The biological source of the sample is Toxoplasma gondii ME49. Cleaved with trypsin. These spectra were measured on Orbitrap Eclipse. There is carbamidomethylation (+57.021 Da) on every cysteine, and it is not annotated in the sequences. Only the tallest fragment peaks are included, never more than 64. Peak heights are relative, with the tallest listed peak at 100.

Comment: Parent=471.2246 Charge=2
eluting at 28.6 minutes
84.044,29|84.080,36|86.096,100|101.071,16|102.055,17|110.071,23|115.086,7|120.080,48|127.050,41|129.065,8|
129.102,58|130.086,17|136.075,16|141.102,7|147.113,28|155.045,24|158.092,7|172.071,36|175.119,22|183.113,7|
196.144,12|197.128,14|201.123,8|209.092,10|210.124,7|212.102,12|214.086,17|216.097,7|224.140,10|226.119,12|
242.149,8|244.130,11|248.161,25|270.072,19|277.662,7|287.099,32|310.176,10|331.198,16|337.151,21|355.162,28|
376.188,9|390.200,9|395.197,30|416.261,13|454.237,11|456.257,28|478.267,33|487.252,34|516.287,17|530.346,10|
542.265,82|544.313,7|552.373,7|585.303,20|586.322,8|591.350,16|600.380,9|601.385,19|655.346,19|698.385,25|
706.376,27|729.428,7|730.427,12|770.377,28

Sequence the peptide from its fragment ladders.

Since the precursor at m/z 471.2246 has charge 2+, its neutral mass is 940.435 Da.

y series, C-terminal residue first, counted from water plus a proton (19.018):
y1 147.113: +128.095 = K
y2 248.161: +101.048 = T
y3 395.197: +147.036 = M(+15.99)
y4 542.265: +147.068 = F
y5 655.346: +113.081 = L/I
y6 770.377: +115.031 = D
Step from the last y ion to MH+: 171.06 = tentatively G + N, order unknown

Stepping through the b ions from the N-terminus, beginning from a proton (1.007):
b2 172.071: +171.064 = tentatively G + N, order unknown
b3 287.099: +115.028 = D

The steps fix [171.064]DLFM(ox)TK, where a mass stands for residues that they leave open. Each L may be isoleucine.

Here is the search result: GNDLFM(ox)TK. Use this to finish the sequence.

171.064: GN, 171.064 by calculation
Peptide mass: 940.432 Da (calculated).

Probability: 99%
Fragment annotation: 86.096 imm. L/I, 542.265 y4, 129.102 y1-H2O, 120.080 imm. F, 84.080 imm. K-NH3, 172.071 b2, 478.267 y4-CH4SO, 287.099 b3, 395.197 y3, 147.113 y1, 770.377 y6, 706.376 y6-CH4SO, 248.161 y2, 155.045 b2-NH3, 655.346 y5, 270.072 b3-NH3, 130.086 y1-NH3, 591.350 y5-CH4SO, 331.198 y3-CH4SO, 376.188 internal-DLF